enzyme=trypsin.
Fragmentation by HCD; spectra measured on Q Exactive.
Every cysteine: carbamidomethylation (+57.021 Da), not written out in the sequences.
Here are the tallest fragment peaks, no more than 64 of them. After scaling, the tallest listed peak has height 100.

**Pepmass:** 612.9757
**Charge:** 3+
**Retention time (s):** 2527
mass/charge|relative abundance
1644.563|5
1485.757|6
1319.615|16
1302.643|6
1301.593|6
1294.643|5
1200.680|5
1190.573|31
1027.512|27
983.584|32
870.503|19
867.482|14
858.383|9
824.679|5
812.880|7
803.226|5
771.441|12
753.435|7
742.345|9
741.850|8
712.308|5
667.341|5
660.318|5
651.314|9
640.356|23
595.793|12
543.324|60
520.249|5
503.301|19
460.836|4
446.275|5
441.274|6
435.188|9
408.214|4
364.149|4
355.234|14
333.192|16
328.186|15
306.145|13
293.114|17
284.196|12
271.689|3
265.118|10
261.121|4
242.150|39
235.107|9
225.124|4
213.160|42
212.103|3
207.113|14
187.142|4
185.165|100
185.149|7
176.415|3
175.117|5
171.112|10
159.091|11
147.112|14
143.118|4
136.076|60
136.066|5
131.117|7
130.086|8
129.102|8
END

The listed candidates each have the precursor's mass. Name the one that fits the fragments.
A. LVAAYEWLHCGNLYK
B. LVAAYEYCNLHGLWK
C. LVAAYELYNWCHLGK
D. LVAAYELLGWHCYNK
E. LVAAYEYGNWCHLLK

The answer is B. Matched fragment ions of the b and y series: 10 for A, 17 for B, 10 for C, 10 for D and 12 for E.

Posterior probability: 99%
Annotated peaks: 129.102 is y1-H2O, 130.086 is y1-NH3, 136.076 is Imm-Y, 143.118 is VA-CO internal, 147.112 is y1, 159.091 is Imm-W, 171.112 is VA internal, 185.165 is a2, 207.113 is AY-CO internal, 213.160 is b2, 235.107 is AY internal, 242.150 is VAA internal, 265.118 is YE-CO internal, 284.196 is b3, 293.114 is YE internal, 306.145 is AAY internal, 333.192 is y2, 355.234 is b4, 364.149 is AYE internal, 435.188 is AAYE internal, 446.275 is y3, 503.301 is y4, 595.793 is y9^2, 640.356 is y5, 651.314 is y10-H2O^2, 660.318 is y10^2, 741.850 is y11^2, 742.345 is y11^2 M+1, 753.435 is y6, 812.880 is y13^2, 867.482 is y7, 1027.512 is y8, 1190.573 is y9, 1301.593 is y10-H2O, 1319.615 is y10